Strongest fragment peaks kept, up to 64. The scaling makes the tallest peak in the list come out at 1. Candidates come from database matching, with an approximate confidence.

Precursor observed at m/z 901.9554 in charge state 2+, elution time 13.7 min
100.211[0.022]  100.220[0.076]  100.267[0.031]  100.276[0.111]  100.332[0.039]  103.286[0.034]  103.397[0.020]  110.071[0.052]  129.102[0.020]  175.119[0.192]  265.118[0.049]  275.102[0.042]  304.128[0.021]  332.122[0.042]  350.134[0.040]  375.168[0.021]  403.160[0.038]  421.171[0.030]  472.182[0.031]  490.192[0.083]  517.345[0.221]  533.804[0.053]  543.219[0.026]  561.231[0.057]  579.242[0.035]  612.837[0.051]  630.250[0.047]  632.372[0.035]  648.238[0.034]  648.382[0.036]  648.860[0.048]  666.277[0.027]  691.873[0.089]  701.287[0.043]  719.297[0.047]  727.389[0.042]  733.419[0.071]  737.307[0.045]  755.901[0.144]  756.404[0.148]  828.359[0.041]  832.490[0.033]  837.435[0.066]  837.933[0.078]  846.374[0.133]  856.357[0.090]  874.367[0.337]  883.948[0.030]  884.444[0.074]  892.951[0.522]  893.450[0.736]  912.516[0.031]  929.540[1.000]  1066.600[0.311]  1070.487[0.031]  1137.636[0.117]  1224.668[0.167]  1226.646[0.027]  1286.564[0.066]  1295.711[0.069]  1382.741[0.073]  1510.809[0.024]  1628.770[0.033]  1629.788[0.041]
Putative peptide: EYGASASAHPVTDTLKR
How sure: 99%
Formula: C77H123N23O27
Monoisotopic mass: 1801.8959 Da
Intensity explained: 85%
Bond coverage: 14 of 16
Residues whose order the peaks leave open: T14-K16
Peak identities: [(110.071, "imm(H)"), (175.119, "y1"), (265.118, "a2"), (275.102, "b2-H2O"), (332.122, "b3-H2O"), (350.134, "b3"), (403.160, "b4-H2O"), (421.171, "b4"), (490.192, "b5-H2O"), (517.345, "y4"), (533.804, "y9²⁺"), (561.231, "b6-H2O"), (579.242, "b6"), (612.837, "y11²⁺"), (632.372, "y5"), (666.277, "b7"), (691.873, "y13²⁺"), (719.297, "b8-H2O"), (727.389, "y14²⁺"), (733.419, "y6"), (737.307, "b8"), (755.901, "y15²⁺"), (756.404, "y15²⁺ isotope"), (832.490, "y7"), (837.435, "y16²⁺"), (837.933, "y16²⁺ isotope"), (846.374, "a9"), (856.357, "b9-H2O"), (874.367, "b9"), (892.951, "precursor-H2O²⁺"), (893.450, "precursor-H2O²⁺ isotope"), (912.516, "y8-NH3"), (929.540, "y8"), (1066.600, "y9"), (1070.487, "b11"), (1137.636, "y10"), (1224.668, "y11"), (1286.564, "b13"), (1295.711, "y12"), (1382.741, "y13")]

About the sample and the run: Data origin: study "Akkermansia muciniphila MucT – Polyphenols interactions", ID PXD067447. Species sampled: Akkermansia muciniphila ATCC BAA-835. Sample conditions: strain: MucT (ATCC BAA-835); material: cells; medium: basal medium; treatment: vehicle control; time: 21 h. The protein sample was treated with trypsin for digestion. Mass spectrometer Orbitrap Exploris 480, fragmentation HCD.